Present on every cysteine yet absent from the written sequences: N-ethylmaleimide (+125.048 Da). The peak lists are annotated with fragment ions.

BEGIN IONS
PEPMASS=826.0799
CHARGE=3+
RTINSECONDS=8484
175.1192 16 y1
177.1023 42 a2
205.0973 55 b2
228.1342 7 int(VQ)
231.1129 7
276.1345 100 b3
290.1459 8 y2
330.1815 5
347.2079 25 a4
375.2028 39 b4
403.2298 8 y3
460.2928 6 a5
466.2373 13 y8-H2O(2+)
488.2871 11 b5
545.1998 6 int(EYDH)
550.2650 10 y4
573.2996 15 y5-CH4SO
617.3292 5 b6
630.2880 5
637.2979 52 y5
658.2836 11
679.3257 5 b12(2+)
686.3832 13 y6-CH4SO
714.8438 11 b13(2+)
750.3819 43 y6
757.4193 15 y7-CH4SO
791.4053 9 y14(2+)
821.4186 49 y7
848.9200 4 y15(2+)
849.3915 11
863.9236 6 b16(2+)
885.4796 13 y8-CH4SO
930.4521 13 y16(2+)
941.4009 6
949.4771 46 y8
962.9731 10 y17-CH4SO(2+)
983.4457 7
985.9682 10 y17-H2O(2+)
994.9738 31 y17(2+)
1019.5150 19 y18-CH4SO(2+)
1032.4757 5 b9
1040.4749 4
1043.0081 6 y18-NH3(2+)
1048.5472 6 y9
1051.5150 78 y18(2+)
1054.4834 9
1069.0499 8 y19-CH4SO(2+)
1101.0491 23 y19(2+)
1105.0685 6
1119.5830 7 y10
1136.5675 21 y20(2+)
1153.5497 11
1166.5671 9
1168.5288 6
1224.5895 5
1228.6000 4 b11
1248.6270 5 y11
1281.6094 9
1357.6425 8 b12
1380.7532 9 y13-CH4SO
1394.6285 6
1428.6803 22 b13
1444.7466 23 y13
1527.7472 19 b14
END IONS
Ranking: {"GFAVIEYDHPVEAVQAISM(+15.99)LDR": "99%"}
Monoisotopic mass: 2475.2104 Da
Mass error: +3.0 ppm
Bonds covered: 19 of 21
From protein: FI21236p1 (rump, Q9VHC7)
Protein positions: 273-294
Taxon: Drosophila melanogaster

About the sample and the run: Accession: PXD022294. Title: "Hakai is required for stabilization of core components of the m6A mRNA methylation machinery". Taxon: Drosophila melanogaster. Recorded for this sample: strain: S2R+; material: cells; silac mix: Hakai knockdown (heavy) vs lacZ control knockdown (light), forward. The enzyme used for digestion was trypsin. Instrument: Q Exactive Plus (fragmentation by HCD).